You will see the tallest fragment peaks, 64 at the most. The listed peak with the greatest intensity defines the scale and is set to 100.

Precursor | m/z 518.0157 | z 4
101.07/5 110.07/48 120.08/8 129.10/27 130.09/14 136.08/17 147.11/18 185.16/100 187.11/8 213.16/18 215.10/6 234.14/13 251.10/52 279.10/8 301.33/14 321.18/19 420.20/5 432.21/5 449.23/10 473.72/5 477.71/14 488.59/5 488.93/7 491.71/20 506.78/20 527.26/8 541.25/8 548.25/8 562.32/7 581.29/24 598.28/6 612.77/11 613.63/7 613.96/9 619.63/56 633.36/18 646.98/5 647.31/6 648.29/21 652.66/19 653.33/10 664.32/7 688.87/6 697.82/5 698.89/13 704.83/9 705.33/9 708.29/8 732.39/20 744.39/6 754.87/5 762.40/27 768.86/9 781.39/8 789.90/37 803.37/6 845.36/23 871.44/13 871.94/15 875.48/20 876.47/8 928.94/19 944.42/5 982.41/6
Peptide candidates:
* LVDYDSARHHLEALQSSK [99%]
Calculated mass: 2068.0338 Da | Precursor error: -0.0 ppm | Explained intensity: 71% | Backbone bonds with an ion: 15 of 17 | Order taken from the database: A7-H9
Fragment ions: 101.07 immonium Q, 110.07 immonium H, 129.10 y1-H2O, 130.09 y1-NH3, 136.08 immonium Y, 147.11 y1, 185.16 a2, 187.11 int(VD-CO), 213.16 b2, 215.10 int(VD), 234.14 y2, 251.10 int(DY-CO), 279.10 int(DY), 321.18 y3, 432.21 y4-NH3, 449.23 y4, 488.59 y13 3+, 488.93 y13 3+ isotope, 506.78 y9 2+, 562.32 y5, 581.29 y15 3+, 619.63 y16 3+, 633.36 y6, 652.66 y17 3+, 688.87 y12 2+, 732.39 y13 2+, 744.39 y7-H2O, 762.40 y7, 781.39 y14-NH3 2+, 789.90 y14 2+, 871.44 y15 2+, 871.94 y15 2+ isotope, 875.48 y8, 928.94 y16 2+

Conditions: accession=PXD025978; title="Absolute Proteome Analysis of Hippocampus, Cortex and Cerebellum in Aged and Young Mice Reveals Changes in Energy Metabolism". Organism(s): Mus musculus. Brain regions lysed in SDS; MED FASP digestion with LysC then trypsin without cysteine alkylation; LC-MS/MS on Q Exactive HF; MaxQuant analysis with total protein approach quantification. Conditions of this sample: strain: C57BL/10J; extract: SDS lysate, MED FASP LysC and trypsin digest. The protease here was trypsin. Run on Q Exactive HF, fragmented with HCD.